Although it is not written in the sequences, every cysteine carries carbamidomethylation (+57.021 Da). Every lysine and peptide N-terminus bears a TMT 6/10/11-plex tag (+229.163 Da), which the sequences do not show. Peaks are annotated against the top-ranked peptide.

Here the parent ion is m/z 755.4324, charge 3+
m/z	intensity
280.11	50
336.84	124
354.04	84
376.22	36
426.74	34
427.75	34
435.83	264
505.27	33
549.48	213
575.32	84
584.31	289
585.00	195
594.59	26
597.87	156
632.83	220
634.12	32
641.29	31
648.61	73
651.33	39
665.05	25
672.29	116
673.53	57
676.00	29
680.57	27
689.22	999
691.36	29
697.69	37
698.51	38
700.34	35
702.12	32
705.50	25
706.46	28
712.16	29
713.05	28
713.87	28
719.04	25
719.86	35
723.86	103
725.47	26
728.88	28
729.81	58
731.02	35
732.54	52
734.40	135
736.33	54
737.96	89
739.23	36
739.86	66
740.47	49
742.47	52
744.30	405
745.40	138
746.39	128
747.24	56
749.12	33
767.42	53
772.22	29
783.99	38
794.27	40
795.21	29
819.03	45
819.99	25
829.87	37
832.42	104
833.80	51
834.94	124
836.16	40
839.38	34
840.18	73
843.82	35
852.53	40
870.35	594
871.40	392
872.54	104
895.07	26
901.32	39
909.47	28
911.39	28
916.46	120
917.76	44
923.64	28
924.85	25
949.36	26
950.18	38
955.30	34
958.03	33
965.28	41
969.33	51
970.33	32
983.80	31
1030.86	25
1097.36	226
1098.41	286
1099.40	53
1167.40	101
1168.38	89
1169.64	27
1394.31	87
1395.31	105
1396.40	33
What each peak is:
ion	m/z
y1	376.22
y3	575.32
y4	672.29
y4(2+)	336.84
y6	870.35
y6(2+)	435.83
y9(2+)	584.31
y13(2+)	834.94
b5	744.30
b8	1097.36
b8(2+)	549.48
b9(2+)	597.87
b11(2+)	697.69
b11-H2O(2+)	689.22
b5+i	745.40
y6+i	871.40
Best match: PQAAFPQQPSLPTPAQK
Confidence in the match: 99%
Alternatives: none close
Mods: only the fixed ones
Molecular formula: C98[13C]8H168N24[15N]2O28
Calculated mass: 2263.2730 Da
Precursor error: +1.0 ppm
Explained intensity: 48%
Bonds covered: 8 of 16
Source protein: Synaptojanin-1 (Synj1, Q8CHC4)
Position in protein: 1240-1256
Taxon: Mus musculus
Neutral mass: 2263.275 Da
Residues the ladder does not order: P1-A4, P6-Q8, S10-L11, P12-T13, A15-Q16

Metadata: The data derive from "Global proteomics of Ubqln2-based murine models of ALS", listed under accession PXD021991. The study covers Homo sapiens and Mus musculus. The study asks how loss or mutation of the proteasome shuttle UBQLN2, linked to familial ALS/FTD, changes the proteome of mouse neural tissue. This dataset is one TMT10-plex of hippocampus from Ubqln2 knockout and wild-type littermate male mice. It was split into 12 high-pH reversed-phase fractions, each analysed by SPS-MS3. Experimental condition: material: hippocampus; tmt channels: Ubqln2 knockout and wild type littermates mixed; method: TMT10-plex SPS-MS3, Orbitrap Fusion; fraction: 12. Protein digestion was performed with trypsin. Fragmentation used: CID. The fragment scans are low resolution (about ±0.5 m/z).